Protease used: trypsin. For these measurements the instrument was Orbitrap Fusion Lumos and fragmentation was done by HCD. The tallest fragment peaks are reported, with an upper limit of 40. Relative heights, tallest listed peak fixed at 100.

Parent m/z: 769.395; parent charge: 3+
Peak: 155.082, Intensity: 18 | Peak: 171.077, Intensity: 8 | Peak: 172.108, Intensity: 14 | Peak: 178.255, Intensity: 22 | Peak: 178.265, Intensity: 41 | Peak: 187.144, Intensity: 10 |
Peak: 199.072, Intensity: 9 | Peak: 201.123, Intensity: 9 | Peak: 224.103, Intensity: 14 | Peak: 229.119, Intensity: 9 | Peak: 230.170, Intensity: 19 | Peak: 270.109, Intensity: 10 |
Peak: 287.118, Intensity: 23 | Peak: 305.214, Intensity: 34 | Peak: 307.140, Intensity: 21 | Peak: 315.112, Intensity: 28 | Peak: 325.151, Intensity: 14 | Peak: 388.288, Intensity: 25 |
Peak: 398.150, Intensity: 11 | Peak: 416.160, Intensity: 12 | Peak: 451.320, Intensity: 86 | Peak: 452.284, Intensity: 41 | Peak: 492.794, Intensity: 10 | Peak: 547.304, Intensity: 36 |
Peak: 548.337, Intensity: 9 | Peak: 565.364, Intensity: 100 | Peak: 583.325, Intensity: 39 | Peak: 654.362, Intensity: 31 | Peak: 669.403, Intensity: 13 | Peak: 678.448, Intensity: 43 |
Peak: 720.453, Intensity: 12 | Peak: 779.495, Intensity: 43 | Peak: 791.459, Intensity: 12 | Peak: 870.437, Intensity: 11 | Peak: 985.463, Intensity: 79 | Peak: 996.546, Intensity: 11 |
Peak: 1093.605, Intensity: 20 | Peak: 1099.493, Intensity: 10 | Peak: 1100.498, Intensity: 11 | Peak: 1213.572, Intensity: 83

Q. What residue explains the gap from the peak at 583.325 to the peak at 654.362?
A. Gap of 71.037 observed, consistent with residue mass 71.037 for alanine (A).

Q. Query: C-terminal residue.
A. Lysine, written K.

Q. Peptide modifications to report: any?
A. Yes, this peptide has a TMTpro tag on the N-terminus, carbamidomethylation on C11 and a TMTpro tag on K15.

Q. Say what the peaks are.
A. 451.32 = y1 +K[TMTpro], 565.36 = y2 +N, 678.45 = y3 +L, 779.50 = y4 +T, 996.55 = y6 +GC[Carbamidomethyl], 1093.61 = y7 +P, 547.30 = y7++, 452.28 = b1 +[TMTpro]-F, 583.33 = b2 +M, 654.36 = b3 +A, 870.44 = b5 +DT, 985.46 = b6 +D, 1213.57 = b8 +LD, 548.34 = y2-NH3, 155.08 = internal PG, 201.12 = internal DL-CO, 229.12 = internal DL, 270.11 = internal DPG, 315.11 = internal PGC[Carbamidomethyl], 416.16 = internal PGC[Carbamidomethyl]T, 305.21 = whole tag

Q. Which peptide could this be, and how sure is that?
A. [TMTpro]-FMADTDLDPGC[Carbamidomethyl]TLNK[TMTpro] (confidence 99%)

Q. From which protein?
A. Threonine--tRNA ligase 1, cytoplasmic (Tars1, Q9D0R2), residues 645 to 659.

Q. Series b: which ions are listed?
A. b1, b2, b3, b5, b6 and b8.